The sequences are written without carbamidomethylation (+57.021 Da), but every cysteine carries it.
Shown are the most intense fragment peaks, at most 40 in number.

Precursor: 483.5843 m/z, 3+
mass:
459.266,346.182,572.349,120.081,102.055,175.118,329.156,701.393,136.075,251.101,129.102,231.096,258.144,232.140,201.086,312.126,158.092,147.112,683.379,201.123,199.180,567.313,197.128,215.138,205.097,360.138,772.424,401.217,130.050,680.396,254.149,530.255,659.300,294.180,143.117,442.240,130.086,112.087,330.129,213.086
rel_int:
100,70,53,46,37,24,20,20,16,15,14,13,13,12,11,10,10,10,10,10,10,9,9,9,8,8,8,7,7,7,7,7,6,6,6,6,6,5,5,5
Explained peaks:
- y1 +R, 175.118
- y2 +G, 232.140
- y3 +N, 346.182
- y4 +I, 459.266
- y5 +I, 572.349
- y6 +E, 701.393
- y7 +A, 772.424
- b2 +FG, 205.097
- y1-NH3, 158.092
- y3-NH3, 329.156
- y4-NH3, 442.240
- y6-H2O, 683.379
- b4-H2O, 401.217
- b5-H2O, 530.255
- b6-H2O, 659.300
- int. LT-H2O, 197.128
- int. EA, 201.086
- int. TE-H2O, 213.086
- int. LT, 215.138
- int. TE, 231.096
- int. EEA, 330.129
- int. TEE, 360.138
- imm E, 102.055
- imm R-NH3, 112.087
- imm F, 120.081
Rank 1: FGLTEEAEIINGR
How sure: confident
Molecular formula: C63H101N17O22; Precursor mass error: +0.2 ppm; Explained intensity: 78%; Bond coverage: 8 of 12; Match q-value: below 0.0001; Protein match: Early light induced protein (LHL1, B7FNY6); Position in protein: 179-191; Organism: Phaeodactylum tricornutum; Measured neutral mass: 1447.731 Da; Residues whose order the peaks leave open: F1-G2, L3-E6

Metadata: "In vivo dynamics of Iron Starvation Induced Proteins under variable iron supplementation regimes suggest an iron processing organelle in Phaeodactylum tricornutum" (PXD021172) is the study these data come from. The origin of the sample is Phaeodactylum tricornutum. The sample: material: cells. enzyme=trypsin. The spectra were recorded on Q Exactive Plus.